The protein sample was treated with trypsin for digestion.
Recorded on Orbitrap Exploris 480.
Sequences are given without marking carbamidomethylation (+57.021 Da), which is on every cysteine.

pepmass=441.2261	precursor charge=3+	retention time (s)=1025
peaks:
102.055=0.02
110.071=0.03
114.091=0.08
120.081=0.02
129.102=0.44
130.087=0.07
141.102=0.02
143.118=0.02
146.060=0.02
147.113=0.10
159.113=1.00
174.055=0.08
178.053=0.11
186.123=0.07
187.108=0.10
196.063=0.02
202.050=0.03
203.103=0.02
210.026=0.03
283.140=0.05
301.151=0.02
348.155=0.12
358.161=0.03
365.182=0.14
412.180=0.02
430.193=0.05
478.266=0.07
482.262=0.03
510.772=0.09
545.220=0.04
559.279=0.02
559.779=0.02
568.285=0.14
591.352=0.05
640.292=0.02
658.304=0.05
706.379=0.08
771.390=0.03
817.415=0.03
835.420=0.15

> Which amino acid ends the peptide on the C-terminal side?
Lysine, K.

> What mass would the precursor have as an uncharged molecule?
1320.656 Da, found by subtracting 1.00728 from the m/z and multiplying the difference by 3.

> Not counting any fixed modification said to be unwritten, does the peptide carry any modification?
Yes. Present: dioxidation on W10.

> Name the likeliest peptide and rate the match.
SVDGKEDLIW[+31.9898]K, 90%

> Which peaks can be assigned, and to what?
159.113 -> a2, 129.102 -> y1-H2O, 835.420 -> y6, 568.285 -> y9++, 365.182 -> y2, 348.155 -> y2-NH3, 187.108 -> b2, 147.113 -> y1, 510.772 -> y8++, 706.379 -> y5, 186.123 -> internal GK, 478.266 -> y3, 130.087 -> y1-NH3, 430.193 -> internal DGKE, 591.352 -> y4, 482.262 -> y7++, 817.415 -> y6-H2O, 358.161 -> internal EDL, 559.779 -> y9-H2O++ iso1, 301.151 -> internal DGK, 102.055 -> imm. E, 559.279 -> y9-H2O++

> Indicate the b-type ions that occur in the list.
b2.

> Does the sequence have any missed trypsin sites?
1 found, after K5.

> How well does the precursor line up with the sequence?
The computed m/z is 441.2260; the error is therefore +0.2 ppm.

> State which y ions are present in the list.
y1, y2, y3, y4, y5, y6, y7, y8 and y9.